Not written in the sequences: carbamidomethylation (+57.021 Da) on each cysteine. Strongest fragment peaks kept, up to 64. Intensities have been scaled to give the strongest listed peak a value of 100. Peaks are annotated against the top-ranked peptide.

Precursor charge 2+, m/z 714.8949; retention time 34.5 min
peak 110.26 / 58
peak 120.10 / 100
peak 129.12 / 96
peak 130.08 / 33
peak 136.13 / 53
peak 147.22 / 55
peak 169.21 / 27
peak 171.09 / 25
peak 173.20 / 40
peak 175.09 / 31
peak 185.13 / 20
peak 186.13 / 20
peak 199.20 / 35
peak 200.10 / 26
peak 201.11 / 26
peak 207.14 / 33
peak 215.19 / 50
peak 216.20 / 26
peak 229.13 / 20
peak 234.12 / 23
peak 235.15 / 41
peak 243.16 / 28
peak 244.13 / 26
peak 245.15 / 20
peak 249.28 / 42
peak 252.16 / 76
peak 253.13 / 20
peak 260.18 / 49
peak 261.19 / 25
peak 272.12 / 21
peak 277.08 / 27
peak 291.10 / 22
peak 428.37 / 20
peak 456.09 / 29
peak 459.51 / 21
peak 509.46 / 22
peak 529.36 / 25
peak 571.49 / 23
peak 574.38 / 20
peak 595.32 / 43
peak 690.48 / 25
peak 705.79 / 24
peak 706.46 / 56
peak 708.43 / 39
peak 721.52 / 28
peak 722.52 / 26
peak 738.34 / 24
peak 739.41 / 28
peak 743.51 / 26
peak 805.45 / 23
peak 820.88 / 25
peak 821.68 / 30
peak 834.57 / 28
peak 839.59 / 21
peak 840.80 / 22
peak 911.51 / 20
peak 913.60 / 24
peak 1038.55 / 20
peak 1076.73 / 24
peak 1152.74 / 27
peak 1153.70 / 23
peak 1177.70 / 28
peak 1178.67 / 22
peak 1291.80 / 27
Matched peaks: immonium F (120.10); y1-H2O (129.12); y1 (147.22); b2-H2O (234.12); b2-NH3 (235.15); y2-NH3 (243.16); b2 (252.16); y2 (260.18); b7++ (428.37); y5 (574.38); b5 (595.32); b6-H2O (690.48); p-H2O++ (705.79); b6 (708.43); y6 (721.52); y7 (834.57); b9-H2O (1038.55); y9 (1076.73); y10 (1177.70); y10 isotope (1178.67); y11 (1291.80)
Likeliest peptide: HNTEIIFNSILK (0.99)
Mods: none
Elemental formula: C65H105N17O19
Theoretical neutral mass: 1427.7773 Da
Error: -1.4 ppm
Matched intensity: 40%
Neutral mass: 1427.775 Da
Stretches of unproven order: E4-I5, N8-I10

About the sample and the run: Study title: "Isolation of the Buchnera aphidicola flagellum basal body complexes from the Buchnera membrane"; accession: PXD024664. Organism(s): Buchnera aphidicola str. APS (Acyrthosiphon pisum). Tests a procedure to isolate flagellum basal body complexes from the membrane of the aphid endosymbiont Buchnera aphidicola. Samples were taken at five successive purification steps (lysate, pH 10, first spin, third spin, final pellet) and analysed by proteomics to follow the enrichment of flagellum-related proteins. The sample was digested using trypsin. Acquisition instrument: Orbitrap Fusion. MS2 resolution: low (0.5 m/z tolerance).